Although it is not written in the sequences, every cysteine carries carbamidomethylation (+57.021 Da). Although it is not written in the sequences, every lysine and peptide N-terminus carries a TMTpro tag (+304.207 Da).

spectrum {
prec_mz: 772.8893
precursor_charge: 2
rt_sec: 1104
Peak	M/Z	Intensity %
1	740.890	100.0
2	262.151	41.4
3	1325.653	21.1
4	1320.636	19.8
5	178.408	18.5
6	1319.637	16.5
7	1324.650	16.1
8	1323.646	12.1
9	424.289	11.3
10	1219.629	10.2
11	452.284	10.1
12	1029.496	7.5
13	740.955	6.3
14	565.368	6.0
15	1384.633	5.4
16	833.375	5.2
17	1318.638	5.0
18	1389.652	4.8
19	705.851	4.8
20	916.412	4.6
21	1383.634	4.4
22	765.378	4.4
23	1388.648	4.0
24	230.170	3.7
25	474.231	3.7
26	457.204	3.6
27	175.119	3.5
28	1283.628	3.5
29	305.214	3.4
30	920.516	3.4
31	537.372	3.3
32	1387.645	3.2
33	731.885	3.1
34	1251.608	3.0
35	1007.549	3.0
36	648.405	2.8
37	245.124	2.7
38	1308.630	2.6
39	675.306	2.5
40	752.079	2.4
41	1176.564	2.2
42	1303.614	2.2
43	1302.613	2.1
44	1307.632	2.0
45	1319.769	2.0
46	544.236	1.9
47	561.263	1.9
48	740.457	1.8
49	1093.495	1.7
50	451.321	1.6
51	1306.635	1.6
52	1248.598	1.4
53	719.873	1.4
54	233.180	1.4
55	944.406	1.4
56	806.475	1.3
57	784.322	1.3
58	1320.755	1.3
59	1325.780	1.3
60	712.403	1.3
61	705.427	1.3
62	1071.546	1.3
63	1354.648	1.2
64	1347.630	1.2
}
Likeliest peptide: FLM[Oxidation]GTNSPDSR
Confidence in the match: secure
Runners-up: none in contention
Modified residues: oxidation on M3
Precursor mass error: +1.0 ppm
Intensity explained: 56%
Cleavages seen: 8 of 10
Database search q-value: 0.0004
Source protein: Inactive C-alpha-formylglycine-generating enzyme 2 (SUMF2, Q8NBJ7)
Species: Homo sapiens
Precursor neutral mass: 1543.764 Da
Order not shown by the fragments: G4-T5, P8-D9
Interpreted peaks: 740.890 parent-CH4SO++, 262.151 y2, 424.289 a1, 1219.629 b9-CH4SO, 452.284 b1, 1029.496 y10-CH4SO, 565.368 b2, 833.375 y8, 916.412 y9-CH4SO, 474.231 y4, 457.204 y4-NH3, 175.119 y1, 1283.628 b9, 305.214 cleaved tag, 920.516 b6-CH4SO, 537.372 a2, 1007.549 b7-CH4SO, 648.405 b3-CH4SO, 245.124 y2-NH3, 675.306 y6, 544.236 y5-NH3, 561.263 y5, 1093.495 y10, 806.475 b5-CH4SO, 712.403 b3, 705.427 b4-CH4SO, 1071.546 b7

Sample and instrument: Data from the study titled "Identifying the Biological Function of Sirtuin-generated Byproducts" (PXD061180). The biological material was derived from Homo sapiens. The sample: strain: HCT116; material: cell lysate; extract: soluble fraction after 48-58 °C heat gradient; multiplexed treatments: water control, O-acetyl-ADP-ribose, ADP-ribose, nicotinamide, NAD, AMP (1 mM each). Protein cleavage by trypsin. Acquisition: HCD on Orbitrap Fusion Lumos.